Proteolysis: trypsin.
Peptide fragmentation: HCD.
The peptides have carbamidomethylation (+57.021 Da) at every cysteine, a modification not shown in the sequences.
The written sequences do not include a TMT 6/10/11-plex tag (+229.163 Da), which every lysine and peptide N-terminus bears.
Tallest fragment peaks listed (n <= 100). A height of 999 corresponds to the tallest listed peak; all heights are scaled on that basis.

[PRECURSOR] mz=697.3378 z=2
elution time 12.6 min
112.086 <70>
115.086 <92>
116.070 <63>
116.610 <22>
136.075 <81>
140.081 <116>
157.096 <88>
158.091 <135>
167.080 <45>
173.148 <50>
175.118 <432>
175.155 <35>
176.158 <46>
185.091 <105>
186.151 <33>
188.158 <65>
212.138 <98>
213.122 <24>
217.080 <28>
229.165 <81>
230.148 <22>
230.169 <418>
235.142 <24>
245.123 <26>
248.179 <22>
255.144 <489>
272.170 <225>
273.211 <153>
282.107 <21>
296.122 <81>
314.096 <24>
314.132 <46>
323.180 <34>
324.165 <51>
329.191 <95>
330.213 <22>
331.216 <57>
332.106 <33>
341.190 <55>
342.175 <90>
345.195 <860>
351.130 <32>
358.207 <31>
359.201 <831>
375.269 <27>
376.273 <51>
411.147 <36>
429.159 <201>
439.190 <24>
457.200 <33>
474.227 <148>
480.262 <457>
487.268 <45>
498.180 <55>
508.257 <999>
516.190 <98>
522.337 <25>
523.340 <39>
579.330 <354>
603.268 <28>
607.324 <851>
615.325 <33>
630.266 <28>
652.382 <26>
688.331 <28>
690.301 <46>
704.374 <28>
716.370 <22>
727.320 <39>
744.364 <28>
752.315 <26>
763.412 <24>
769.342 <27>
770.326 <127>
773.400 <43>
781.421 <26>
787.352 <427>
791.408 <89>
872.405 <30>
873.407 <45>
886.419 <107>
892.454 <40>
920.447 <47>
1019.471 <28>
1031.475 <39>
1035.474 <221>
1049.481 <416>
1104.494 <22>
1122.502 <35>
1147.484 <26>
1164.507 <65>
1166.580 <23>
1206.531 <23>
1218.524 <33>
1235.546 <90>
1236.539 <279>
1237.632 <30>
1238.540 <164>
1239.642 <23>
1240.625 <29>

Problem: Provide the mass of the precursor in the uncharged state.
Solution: The expression (m/z − 1.00728) × 2 evaluates to 1392.661 Da.

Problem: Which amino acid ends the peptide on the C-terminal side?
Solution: Arginine, R.

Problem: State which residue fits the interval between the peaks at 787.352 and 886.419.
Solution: Taking the difference yields 99.067, in agreement with valine (V), residue mass 99.068.

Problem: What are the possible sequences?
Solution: DYVPSEDSPR - 99%

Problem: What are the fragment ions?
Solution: {"175.118": "y1", "272.170": "y2", "359.201": "y3", "474.227": "y4", "603.268": "y5", "690.301": "y6", "787.352": "y7", "886.419": "y8", "1049.481": "y9", "345.195": "b1", "508.257": "b2", "607.324": "b3", "704.374": "b4", "791.408": "b5", "920.447": "b6", "1035.474": "b7", "1122.502": "b8", "158.091": "y1-NH3", "255.144": "y2-NH3", "341.190": "y3-H2O", "342.175": "y3-NH3", "457.200": "y4-NH3", "769.342": "y7-H2O", "770.326": "y7-NH3", "1031.475": "y9-H2O", "773.400": "b5-H2O", "1104.494": "b8-H2O", "480.262": "a2", "579.330": "a3", "763.412": "a5", "892.454": "a6", "688.331": "prec-H2O++", "157.096": "PS-CO internal", "167.080": "PS-H2O internal", "185.091": "PS internal", "217.080": "SE internal", "296.122": "PSE-H2O internal", "314.096": "SED-H2O internal", "314.132": "PSE internal", "332.106": "SED internal", "429.159": "PSED internal", "516.190": "PSEDS internal", "112.086": "immonium R-NH3", "136.075": "immonium Y", "230.169": "cleaved tag"}